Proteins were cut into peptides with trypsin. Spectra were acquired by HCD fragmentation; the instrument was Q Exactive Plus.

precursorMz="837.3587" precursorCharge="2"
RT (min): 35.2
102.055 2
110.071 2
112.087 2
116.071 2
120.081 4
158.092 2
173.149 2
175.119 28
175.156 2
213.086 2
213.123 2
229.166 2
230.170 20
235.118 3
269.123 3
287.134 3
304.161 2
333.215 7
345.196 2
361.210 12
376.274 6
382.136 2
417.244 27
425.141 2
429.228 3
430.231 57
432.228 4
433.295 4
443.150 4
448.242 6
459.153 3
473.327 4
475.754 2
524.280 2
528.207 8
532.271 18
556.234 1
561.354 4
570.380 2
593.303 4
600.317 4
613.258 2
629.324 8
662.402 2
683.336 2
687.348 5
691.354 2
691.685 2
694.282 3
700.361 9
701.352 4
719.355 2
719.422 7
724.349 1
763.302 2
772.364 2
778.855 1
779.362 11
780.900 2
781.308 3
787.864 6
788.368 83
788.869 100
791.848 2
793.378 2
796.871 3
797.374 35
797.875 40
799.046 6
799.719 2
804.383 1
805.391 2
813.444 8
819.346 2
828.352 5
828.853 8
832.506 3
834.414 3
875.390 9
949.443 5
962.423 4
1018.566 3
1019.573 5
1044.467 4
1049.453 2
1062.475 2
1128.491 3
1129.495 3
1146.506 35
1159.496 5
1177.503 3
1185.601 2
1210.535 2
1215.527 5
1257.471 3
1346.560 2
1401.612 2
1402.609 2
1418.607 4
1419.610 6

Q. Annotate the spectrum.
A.
m/z 175.119: y1
m/z 304.161: y2
m/z 417.244: y3
m/z 532.271: y4
m/z 875.390: y7
m/z 962.423: y8
m/z 1049.453: y9
m/z 1146.506: y10
m/z 361.210: b1
m/z 528.207: b2
m/z 1257.471: b9
m/z 158.092: y1-NH3
m/z 287.134: y2-NH3
m/z 1128.491: y10-H2O
m/z 1215.527: y11-H3PO4
m/z 430.231: b2-H3PO4
m/z 694.282: b4-H2O
m/z 701.352: b5-H3PO4
m/z 781.308: b5-H2O
m/z 1044.467: b8-H3PO4
m/z 1159.496: b9-H3PO4
m/z 1401.612: b11-H3PO4
m/z 333.215: a1
m/z 788.368: p-H3PO4++
m/z 828.352: p-H2O++
m/z 459.153: internal-PMDD
m/z 102.055: E immonium
m/z 112.087: R-NH3 immonium
m/z 230.170: whole tag
m/z 788.869: p-H3PO4++ iso1
m/z 828.853: p-H2O++ iso1
m/z 1129.495: y10-H2O iso1
m/z 1402.609: b11-H3PO4 iso1

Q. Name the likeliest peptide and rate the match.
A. [TMT6plex]-MS[Phospho]PSSPMDDIER (99%)